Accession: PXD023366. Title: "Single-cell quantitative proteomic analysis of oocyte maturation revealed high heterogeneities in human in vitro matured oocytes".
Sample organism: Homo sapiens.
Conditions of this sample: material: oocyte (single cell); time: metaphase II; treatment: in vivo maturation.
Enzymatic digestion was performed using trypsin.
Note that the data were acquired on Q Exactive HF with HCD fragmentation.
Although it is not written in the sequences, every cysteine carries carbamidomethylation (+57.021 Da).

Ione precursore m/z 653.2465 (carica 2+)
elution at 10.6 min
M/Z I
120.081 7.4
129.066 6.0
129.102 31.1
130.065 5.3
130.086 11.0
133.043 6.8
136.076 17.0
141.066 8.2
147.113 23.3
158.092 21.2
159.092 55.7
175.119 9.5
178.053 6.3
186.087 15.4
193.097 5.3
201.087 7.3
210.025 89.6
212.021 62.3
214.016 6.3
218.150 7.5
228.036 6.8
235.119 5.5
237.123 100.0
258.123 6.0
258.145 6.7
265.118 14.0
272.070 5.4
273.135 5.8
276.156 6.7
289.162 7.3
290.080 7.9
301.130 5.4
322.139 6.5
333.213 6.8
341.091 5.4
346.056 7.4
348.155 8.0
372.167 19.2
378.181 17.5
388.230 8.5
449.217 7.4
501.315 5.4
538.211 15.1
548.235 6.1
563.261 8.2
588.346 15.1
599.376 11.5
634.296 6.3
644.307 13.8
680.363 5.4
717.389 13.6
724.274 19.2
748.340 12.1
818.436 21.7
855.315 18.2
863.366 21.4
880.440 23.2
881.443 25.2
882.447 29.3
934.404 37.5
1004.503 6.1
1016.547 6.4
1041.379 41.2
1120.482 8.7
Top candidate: TYGEMADCCAK [firm]
Mods: only the fixed ones | Elemental formula: C51H80N14O20S3 | Theoretical neutral mass: 1304.4835 Da | Precursor mass error: -3.9 ppm | Protein match: Albumin (ALB, P02768) | Residues: 107-117 | Taxon: Homo sapiens | Observed mass: 1304.478 Da | Peptide ends: one end was not made by the enzyme | Order not shown by the fragments: T1-Y2, A6-D7
Fragment matches: 129.102 y1-H2O; 130.086 y1-NH3; 133.043 imm(C(cam)); 136.076 imm(Y); 147.113 y1; 218.150 y2; 237.123 a2; 265.118 b2; 322.139 b3; 378.181 y3; 538.211 y4; 724.274 y6; 855.315 y7; 1041.379 y9